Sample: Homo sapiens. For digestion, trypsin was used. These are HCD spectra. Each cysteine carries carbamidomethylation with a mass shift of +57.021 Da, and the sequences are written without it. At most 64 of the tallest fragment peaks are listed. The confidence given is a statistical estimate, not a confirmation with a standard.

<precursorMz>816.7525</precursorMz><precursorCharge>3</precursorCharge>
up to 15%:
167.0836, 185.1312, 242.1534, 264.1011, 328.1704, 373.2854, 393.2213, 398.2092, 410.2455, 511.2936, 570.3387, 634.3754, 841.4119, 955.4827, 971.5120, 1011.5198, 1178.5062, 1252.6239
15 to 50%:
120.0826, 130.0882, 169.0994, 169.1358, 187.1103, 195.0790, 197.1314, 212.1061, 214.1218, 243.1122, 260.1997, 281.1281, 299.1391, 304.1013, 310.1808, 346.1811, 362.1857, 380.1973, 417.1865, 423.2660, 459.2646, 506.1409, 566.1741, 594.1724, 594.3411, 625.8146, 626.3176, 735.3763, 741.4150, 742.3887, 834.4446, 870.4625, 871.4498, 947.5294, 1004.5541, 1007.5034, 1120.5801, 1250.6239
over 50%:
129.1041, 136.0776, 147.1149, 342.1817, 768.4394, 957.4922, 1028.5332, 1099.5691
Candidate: AGYTDKVVIGMDVAASEFFRSGK, firm
Modifications: none; Theoretical neutral mass: 2447.2155 Da; Error: +8.2 ppm; Matched intensity: 46%; Protein's organism: Homo sapiens; Order not fixed by the main ion series: A1-V7, M11-D12, F19-G22
Fragment assignments:
mz,ion
957.4922,y8
1028.5332,y9
136.0776,Imm-Y
1099.5691,y10
147.1149,y1
129.1041,y1-H2O
1250.6239,b12
834.4446,b8
741.4150,y6
120.0826,Imm-F
130.0882,y1-NH3
947.5294,b9
735.3763,b7
870.4625,y7
417.1865,internal-IGMD
626.3176,b12++ isotope
594.3411,y5
304.1013,internal-GMD
187.1103,y2-NH3
625.8146,b12++
1004.5541,b10
242.1534,internal-VAA